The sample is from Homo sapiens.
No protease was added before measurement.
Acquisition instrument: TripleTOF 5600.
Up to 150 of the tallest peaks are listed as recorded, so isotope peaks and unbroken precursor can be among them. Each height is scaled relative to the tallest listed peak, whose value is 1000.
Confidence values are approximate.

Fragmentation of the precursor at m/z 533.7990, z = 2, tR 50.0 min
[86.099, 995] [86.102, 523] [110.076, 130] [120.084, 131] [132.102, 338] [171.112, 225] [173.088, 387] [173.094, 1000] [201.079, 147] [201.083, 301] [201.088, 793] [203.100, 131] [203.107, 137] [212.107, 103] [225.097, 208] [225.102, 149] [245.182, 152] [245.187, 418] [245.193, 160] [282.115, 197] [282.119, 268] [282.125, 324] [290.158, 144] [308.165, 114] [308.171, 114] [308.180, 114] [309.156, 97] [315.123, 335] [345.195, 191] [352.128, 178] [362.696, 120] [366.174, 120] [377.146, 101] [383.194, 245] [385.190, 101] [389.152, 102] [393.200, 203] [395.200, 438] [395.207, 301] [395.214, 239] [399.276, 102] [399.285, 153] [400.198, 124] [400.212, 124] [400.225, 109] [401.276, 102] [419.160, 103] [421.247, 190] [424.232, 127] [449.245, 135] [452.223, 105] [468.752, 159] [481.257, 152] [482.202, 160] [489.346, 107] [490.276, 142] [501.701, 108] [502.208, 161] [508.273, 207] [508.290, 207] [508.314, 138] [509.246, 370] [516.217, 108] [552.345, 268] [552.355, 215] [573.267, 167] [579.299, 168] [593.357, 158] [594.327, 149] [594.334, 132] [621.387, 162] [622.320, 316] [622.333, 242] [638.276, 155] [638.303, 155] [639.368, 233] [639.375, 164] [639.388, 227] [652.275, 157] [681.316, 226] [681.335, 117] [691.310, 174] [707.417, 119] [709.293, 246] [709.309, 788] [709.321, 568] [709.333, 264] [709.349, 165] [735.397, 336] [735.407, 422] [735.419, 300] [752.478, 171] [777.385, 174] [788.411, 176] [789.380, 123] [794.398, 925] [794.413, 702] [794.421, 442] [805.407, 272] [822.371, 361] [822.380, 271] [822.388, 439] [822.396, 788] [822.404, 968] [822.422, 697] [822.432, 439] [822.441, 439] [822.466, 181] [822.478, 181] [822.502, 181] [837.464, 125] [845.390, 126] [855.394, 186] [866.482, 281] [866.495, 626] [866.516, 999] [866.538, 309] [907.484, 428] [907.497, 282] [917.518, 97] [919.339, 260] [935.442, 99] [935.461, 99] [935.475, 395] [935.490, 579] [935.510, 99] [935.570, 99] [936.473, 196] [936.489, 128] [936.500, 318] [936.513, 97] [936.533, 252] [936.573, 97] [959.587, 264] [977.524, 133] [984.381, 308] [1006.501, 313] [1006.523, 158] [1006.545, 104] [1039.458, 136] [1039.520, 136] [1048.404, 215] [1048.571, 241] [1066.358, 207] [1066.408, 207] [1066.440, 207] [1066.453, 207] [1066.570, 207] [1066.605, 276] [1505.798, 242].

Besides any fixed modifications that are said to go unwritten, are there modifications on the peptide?
No modifications to list.

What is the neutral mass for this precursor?
The value is 1065.583 Da, the product of (m/z − 1.00728) and 2.

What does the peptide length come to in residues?
Residue count: 10.

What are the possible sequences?
AENISHGLLL (99%)

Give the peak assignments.
86.099	L/I immonium
132.102	y1
173.094	a2
201.088	b2
245.187	y2
282.119	internal SHG
308.171	internal HGL
315.123	b3
395.207	internal ISHG
452.223	internal NISH
552.355	y5
621.387	y6-H2O
639.388	y6
681.335	a7
691.310	b7-H2O
709.321	b7
752.478	y7
794.421	a8
805.407	b8-NH3
822.404	b8
866.516	y8
907.497	a9
935.490	b9
977.524	y9-H2O
1066.605	parent

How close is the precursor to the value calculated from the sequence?
theoretical_mz=533.7982; error=+1.5 ppm.

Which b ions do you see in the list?
b2, b3, b7, b8 and b9.

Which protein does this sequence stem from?
AMP deaminase 2 (AMPD2, Q01433), residues 650 to 659.

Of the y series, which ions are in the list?
y1, y2, y5, y6, y7 and y8.